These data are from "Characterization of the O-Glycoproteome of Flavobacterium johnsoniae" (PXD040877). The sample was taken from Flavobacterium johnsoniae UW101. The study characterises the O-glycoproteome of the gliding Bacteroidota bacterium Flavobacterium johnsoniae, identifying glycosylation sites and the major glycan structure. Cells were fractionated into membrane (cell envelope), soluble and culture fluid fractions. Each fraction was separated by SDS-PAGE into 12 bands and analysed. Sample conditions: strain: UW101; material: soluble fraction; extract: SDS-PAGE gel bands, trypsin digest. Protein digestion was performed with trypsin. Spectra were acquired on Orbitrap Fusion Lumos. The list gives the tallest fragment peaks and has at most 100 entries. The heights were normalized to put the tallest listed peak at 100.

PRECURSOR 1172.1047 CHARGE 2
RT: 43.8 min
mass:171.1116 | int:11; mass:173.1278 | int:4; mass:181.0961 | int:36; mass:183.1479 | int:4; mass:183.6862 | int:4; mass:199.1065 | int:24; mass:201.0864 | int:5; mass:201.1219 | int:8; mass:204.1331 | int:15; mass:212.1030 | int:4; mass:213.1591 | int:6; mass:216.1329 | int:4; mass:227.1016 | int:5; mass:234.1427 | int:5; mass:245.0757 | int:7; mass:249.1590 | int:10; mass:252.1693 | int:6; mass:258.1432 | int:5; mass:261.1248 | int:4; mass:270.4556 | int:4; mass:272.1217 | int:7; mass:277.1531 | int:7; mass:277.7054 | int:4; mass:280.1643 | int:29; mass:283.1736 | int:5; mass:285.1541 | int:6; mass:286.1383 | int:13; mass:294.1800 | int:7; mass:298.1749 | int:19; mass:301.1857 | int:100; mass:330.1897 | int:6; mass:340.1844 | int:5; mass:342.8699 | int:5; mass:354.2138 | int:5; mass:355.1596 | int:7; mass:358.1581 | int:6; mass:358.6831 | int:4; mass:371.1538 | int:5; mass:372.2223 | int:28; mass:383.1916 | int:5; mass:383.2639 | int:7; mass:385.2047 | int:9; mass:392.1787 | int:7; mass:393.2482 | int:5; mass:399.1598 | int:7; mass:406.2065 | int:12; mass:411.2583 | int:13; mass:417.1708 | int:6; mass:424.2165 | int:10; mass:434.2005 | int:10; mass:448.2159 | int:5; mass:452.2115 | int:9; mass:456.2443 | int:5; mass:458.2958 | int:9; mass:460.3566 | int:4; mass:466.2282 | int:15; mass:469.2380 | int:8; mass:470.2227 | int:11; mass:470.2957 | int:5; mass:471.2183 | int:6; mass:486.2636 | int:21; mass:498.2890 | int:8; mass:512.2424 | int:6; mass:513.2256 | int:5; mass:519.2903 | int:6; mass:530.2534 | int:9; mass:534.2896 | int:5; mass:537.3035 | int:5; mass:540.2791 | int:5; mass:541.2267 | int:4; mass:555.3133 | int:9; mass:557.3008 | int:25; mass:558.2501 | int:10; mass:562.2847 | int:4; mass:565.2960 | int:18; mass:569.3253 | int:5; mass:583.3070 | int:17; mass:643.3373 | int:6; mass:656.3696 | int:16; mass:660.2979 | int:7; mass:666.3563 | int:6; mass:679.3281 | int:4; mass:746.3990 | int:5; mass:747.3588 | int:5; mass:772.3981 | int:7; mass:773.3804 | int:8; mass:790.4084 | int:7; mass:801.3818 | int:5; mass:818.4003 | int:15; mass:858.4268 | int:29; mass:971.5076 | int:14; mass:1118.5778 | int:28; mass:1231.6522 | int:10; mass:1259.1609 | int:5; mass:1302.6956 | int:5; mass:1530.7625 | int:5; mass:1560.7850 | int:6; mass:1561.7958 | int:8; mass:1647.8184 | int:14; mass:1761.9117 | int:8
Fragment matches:
m/z 171.1116: internal VA
m/z 173.1278: internal TV-CO
m/z 181.0961: internal PT-H2O
m/z 199.1065: internal PT
m/z 201.1219: internal TV
m/z 204.1331: y2
m/z 213.1591: internal VL
m/z 258.1432: a3
m/z 280.1643: internal PTV-H2O
m/z 283.1736: y3-H2O
m/z 285.1541: internal VAN
m/z 286.1383: b3
m/z 298.1749: internal PTV
m/z 301.1857: y3
m/z 354.2138: y4-H2O
m/z 372.2223: y4
m/z 383.1916: b4
m/z 411.2583: internal LPTV
m/z 466.2282: b5-H2O
m/z 469.2380: y5-NH3
m/z 486.2636: y5
m/z 498.2890: internal PTVLS
m/z 540.2791: y6-NH3
m/z 555.3133: a6
m/z 557.3008: y6
m/z 565.2960: b6-H2O
m/z 583.3070: b6
m/z 643.3373: y13-NH3²⁺
m/z 656.3696: y7
m/z 858.4268: y9
m/z 971.5076: y10
m/z 1118.5778: y11
m/z 1231.6522: y12
m/z 1302.6956: y13
m/z 1560.7850: y16
m/z 1561.7958: y16 13C
m/z 1647.8184: y17
Peptide: GDLPTVLSGNSAIFISDVANAPGK
Certainty: 0.99
PTMs: none | Monoisotopic mass: 2342.2118 Da | Precursor error: -7.2 ppm | Share of listed intensity explained: 60% | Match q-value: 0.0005 | Protein match: Large ribosomal subunit protein uL10 (rplJ, A5FIJ1) | Protein positions: 70-93 | Protein's organism: Flavobacterium johnsoniae | Specificity: one end was not made by the enzyme | Order not shown by the fragments: G1-L3, T5-V6, G9-S11, S16-D17, G23-K24